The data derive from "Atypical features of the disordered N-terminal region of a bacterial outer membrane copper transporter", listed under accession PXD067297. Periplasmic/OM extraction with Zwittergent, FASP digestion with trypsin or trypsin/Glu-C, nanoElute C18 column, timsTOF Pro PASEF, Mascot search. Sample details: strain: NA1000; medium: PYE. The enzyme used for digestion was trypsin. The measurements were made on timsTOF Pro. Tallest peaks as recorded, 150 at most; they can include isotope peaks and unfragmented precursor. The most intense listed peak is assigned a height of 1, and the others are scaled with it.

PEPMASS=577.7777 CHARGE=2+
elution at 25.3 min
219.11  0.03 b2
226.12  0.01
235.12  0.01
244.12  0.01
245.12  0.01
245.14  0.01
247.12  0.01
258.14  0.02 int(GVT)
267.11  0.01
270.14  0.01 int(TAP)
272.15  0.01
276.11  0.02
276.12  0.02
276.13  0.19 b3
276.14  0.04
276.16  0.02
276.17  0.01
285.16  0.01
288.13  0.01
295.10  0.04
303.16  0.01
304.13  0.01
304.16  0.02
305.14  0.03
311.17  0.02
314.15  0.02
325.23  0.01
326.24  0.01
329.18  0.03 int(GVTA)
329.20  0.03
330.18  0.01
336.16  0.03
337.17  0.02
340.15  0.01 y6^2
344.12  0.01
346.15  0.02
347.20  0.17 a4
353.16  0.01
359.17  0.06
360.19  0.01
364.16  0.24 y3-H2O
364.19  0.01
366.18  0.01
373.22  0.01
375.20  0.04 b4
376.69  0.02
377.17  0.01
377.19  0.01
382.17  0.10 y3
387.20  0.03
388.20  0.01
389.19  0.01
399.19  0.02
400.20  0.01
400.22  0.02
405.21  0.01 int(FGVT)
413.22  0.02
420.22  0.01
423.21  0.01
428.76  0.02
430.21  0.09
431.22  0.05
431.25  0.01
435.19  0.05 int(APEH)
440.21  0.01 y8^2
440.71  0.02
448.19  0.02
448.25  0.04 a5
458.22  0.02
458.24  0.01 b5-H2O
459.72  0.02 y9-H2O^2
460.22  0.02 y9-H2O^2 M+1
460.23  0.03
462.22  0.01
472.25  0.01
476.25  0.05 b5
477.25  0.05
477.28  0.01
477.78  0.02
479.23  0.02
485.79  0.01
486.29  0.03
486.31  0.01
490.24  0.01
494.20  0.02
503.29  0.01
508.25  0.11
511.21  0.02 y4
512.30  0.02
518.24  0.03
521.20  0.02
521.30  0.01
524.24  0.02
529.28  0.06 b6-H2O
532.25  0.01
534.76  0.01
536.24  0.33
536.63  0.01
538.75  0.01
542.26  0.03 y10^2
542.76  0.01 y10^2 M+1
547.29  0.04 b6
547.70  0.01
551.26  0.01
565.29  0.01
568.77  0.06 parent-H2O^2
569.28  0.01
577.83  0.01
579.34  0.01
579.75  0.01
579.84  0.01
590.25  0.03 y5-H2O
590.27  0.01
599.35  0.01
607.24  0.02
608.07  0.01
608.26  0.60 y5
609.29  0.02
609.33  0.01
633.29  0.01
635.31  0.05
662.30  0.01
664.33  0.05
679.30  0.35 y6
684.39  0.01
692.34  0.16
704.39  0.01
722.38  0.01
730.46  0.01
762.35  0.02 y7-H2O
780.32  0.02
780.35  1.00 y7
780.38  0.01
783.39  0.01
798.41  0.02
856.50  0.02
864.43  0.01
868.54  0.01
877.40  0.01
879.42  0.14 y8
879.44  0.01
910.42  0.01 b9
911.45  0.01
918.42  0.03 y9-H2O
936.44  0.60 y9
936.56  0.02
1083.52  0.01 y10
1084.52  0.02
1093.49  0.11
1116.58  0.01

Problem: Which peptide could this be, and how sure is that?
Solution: AFGVTAPEHPE
Conf.: 99%
Not ruled out: none

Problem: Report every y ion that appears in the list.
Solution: y3, y4, y5, y6, y7, y8, y9 and y10.

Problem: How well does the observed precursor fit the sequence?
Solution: Compared with the calculated m/z (577.7775), the error amounts to +0.4 ppm.

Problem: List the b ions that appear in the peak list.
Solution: b2, b3, b4, b5, b6 and b9.